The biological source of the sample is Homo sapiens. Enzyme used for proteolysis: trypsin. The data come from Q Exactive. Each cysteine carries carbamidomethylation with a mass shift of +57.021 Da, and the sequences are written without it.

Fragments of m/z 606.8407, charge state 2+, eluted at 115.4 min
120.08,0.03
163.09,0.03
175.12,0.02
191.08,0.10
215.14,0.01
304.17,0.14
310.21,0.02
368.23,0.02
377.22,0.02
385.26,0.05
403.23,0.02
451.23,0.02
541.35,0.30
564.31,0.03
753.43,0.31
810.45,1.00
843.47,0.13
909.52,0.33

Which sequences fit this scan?
(carb)-FLVGPDGVPLR - highly likely, 85% or none of these - less likely, 15%

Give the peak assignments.
imm F = 120.08, a1 = 163.09, y1 = 175.12, b1 = 191.08, b2 = 304.17, int VPL = 310.21, y3-NH3 = 368.23, y7^2 = 377.22, y3 = 385.26, b3 = 403.23, y5 = 541.35, y7 = 753.43, y8 = 810.45, y9 = 909.52

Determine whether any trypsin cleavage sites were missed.
Zero missed sites.

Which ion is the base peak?
m/z 810.45 corresponds to y8, i.e. the last 8 residues (GPDGVPLR), charge 1+.

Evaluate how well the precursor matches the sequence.
Calculated m/z 606.8404 implies an error of +0.5 ppm.